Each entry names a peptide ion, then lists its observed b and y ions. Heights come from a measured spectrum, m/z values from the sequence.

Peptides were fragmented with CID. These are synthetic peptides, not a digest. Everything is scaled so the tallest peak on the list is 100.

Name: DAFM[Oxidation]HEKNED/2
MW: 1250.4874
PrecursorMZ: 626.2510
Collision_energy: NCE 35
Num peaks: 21
187.071 2 b2
263.087 4 y2
334.140 12 b3
377.130 10 y3
386.167 4 y6++
438.189 6 b7++
459.685 10 y7++
481.175 8 b4
495.211 28 b8++
505.225 25 y4
533.219 48 y8++
559.732 94 b9++
568.737 100 y9++
618.234 22 b5
634.268 13 y5
747.277 34 b6
771.327 39 y6
875.372 34 b7
918.362 16 y7
989.415 8 b8
1065.431 4 y8

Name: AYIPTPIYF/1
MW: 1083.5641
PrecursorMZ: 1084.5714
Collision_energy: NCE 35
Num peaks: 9
329.150 4 y2
445.245 1 b4
539.286 35 y4
640.334 1 y5
643.345 3 b6
737.387 100 y6
756.429 11 b7
850.471 9 y7
919.492 22 b8

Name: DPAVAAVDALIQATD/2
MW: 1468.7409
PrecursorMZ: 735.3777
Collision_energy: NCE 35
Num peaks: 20
235.092 10 y2
284.124 13 b3
306.130 10 y3
383.193 13 b4
434.188 42 y4
454.230 10 b5
525.267 23 b6
547.272 29 y5
624.335 71 b7
660.356 58 y6
739.362 3 b8
810.399 32 b9
846.420 32 y8
923.483 64 b10
945.489 19 y9
1016.526 13 y10
1036.567 100 b11
1087.563 16 y11
1164.626 32 b12
1235.663 23 b13

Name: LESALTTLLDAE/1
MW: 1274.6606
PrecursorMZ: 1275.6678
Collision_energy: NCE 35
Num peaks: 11
514.287 2 b5
615.335 6 b6
661.340 7 y6
716.383 9 b7
762.388 9 y7
829.467 49 b8
875.472 2 y8
942.551 66 b9
1057.578 75 b10
1128.615 100 b11
1162.584 2 y11

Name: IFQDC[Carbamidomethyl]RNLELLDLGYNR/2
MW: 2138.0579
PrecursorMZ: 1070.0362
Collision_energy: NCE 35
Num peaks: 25
509.247 4 y4
588.777 1 b9++
622.331 84 y5
737.358 8 y6
738.402 3 y12++
818.417 77 y13++
820.377 4 b6
850.442 5 y7
875.931 3 y14++
934.420 4 b7
939.960 2 y15++
963.526 18 y8
1013.494 2 y16++
1047.504 9 b8
1092.568 5 y9
1176.547 17 b9
1205.652 3 y10
1289.631 4 b10
1319.695 6 y11
1402.715 6 b11
1517.742 100 b12
1630.826 4 b13
1687.847 1 b14
1850.911 1 b15
1964.953 4 b16

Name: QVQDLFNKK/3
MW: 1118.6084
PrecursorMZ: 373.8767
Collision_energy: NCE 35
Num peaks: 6
268.663 10 y4++
325.205 100 y5++
382.719 80 y6++
446.748 40 y7++
471.220 10 b4
536.319 10 y4

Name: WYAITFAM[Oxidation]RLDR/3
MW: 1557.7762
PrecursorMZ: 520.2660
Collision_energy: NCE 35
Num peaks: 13
175.119 1 y1
350.150 18 b2
353.687 3 y5++
389.205 19 y6++
421.187 7 b3
462.740 23 y7++
513.263 25 y8++
534.271 2 b4
569.805 35 y9++
605.324 100 y10++
686.856 29 y11++
692.840 3 b11++
706.366 1 y5

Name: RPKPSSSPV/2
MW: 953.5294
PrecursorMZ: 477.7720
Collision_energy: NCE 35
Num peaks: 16
215.139 100 y2
240.158 1 b4++
254.161 34 b2
283.674 3 b5++
302.171 8 y3
370.706 20 b7++
382.256 18 b3
389.203 2 y4
399.721 27 y8++
419.233 43 b8++
566.341 2 b5
573.288 14 y6
653.373 7 b6
701.383 21 y7
740.405 91 b7
798.436 6 y8

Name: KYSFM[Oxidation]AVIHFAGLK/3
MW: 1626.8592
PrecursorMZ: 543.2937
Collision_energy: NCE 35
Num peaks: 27
292.166 2 b2
317.218 1 y3
337.154 9 b5++
372.673 4 b6++
388.255 4 y4
393.237 6 y7++
422.207 3 b7++
442.771 7 y8++
478.749 5 b8++
526.266 8 b4
535.324 27 y5
551.807 2 y10++
620.813 5 b10++
625.342 7 y11++
656.331 3 b11++
668.858 20 y12++
672.383 18 y6
673.301 9 b5
684.842 6 b12++
741.384 21 b13++
744.339 12 b6
750.389 100 y13++
785.467 22 y7
843.407 8 b7
884.535 3 y8
955.572 3 y9
956.491 6 b8

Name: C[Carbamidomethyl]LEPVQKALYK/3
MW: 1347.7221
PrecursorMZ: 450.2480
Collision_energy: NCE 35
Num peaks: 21
147.113 2 y1
274.122 12 b2
310.176 4 y2
311.700 4 y5++
375.729 4 y6++
403.165 15 b3
423.260 10 y3
425.263 8 y7++
428.223 4 b7++
463.742 4 b8++
473.790 100 y8++
494.297 13 y4
500.217 8 b4
520.284 6 b9++
538.311 60 y9++
594.853 12 y10++
599.286 6 b5
601.816 2 b10++
622.392 10 y5
727.344 6 b6
750.451 6 y6